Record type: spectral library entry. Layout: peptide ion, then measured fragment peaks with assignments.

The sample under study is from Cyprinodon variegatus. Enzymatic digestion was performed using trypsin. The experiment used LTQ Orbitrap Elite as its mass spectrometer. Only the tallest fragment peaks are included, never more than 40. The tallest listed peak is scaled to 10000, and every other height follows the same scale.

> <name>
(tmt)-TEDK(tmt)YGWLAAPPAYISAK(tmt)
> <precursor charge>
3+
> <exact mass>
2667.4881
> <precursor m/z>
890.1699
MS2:
(136.075,435) [Y immonium]
(141.102,383) [int AP-CO]
(169.097,1130) [int AP]
(195.113,490) [int PP]
(230.170,2649) [intact tag]
(253.242,4346)
(255.248,7681)
(255.261,2477)
(257.255,3035)
(257.268,1515)
(259.262,1204)
(261.268,991)
(266.150,764) [int APP]
(331.217,490) [b1]
(332.161,1300) [int PAY]
(376.275,1318) [y1]
(401.218,675)
(429.213,1323) [int PPAY]
(447.313,1486) [y2]
(534.344,4182) [y3]
(575.287,1124) [b3]
(647.428,2644) [y4]
(670.361,710)
(682.350,415)
(810.488,1084) [y5]
(881.529,1245) [y6]
(932.543,553) [b4]
(978.581,2460) [y7]
(1067.614,1161)
(1075.633,4268) [y8]
(1152.613,2306)
(1291.893,398)
(1310.701,10000)
(1338.699,6675) [b7]
(1423.800,3418) [a8]
(1451.772,1451)
(1451.792,5078) [b8]
(1522.818,7515) [b9]
(1565.675,476)
(1593.860,2313) [b10]
$$$$
Reliability: secure, 99%

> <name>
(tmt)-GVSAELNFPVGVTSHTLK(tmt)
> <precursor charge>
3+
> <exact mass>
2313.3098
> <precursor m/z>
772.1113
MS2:
(102.055,501) [E immonium]
(110.071,1409) [H immonium]
(120.081,3650) [F immonium]
(169.133,1156) [int PV-CO]
(197.128,660) [int PV]
(228.135,543) [int LN]
(230.170,2373) [intact tag]
(251.248,3113)
(254.150,1324) [int PVG]
(255.248,4211)
(255.261,2817)
(257.255,1486)
(257.268,1471)
(261.268,953)
(337.189,468)
(358.265,497) [a2]
(376.276,2136) [y1]
(386.260,806) [b2]
(429.088,487)
(473.292,1240) [b3]
(489.360,2281) [y2]
(516.333,435) [a4]
(544.329,2896) [b4]
(572.397,410) [y3-H2O]
(590.407,3262) [y3]
(645.377,1691) [a5]
(673.371,10000) [b5]
(709.459,1099) [y4-H2O]
(727.466,1984) [y4]
(758.460,499) [a6]
(786.456,4883) [b6]
(814.498,1317) [y5]
(855.485,397)
(872.505,1115) [a7]
(900.498,8047) [b7]
(915.542,1625) [y6]
(1019.575,1327) [a8]
(1047.565,3105) [b8]
(1071.637,1210) [y8]
(1267.746,660) [y10]
$$$$
Reliability: secure, 99%

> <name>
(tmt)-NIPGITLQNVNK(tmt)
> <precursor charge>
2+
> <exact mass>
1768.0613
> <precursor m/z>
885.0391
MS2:
(155.082,834) [int PG]
(173.150,496)
(186.153,314)
(188.160,260)
(230.170,5786) [intact tag]
(251.248,2952)
(253.242,4314)
(253.255,2281)
(255.249,5835)
(257.255,3525)
(257.268,2018)
(259.262,2217)
(259.274,1929)
(268.165,526) [int IPG]
(273.212,309)
(316.218,2045) [a1]
(343.210,262)
(344.213,10000) [b1]
(351.203,727)
(369.213,692) [int PGIT]
(376.275,1125) [y1]
(429.088,279)
(429.302,4097) [a2]
(457.297,3203) [b2]
(482.295,272) [int PGITL]
(490.319,1392) [y2]
(589.387,839) [y3]
(610.355,364) [int PGITLQ]
(611.371,898) [b4]
(696.456,667) [a5]
(703.430,1060) [y4]
(724.398,306)
(724.453,681) [b5]
(814.455,319) [y5-NH3]
(825.500,901) [b6]
(831.487,876) [y5]
(944.570,343) [y6]
(1045.627,491) [y7]
(1066.637,278) [b8]
(1312.773,1628) [y10]
$$$$
Reliability: secure, 99%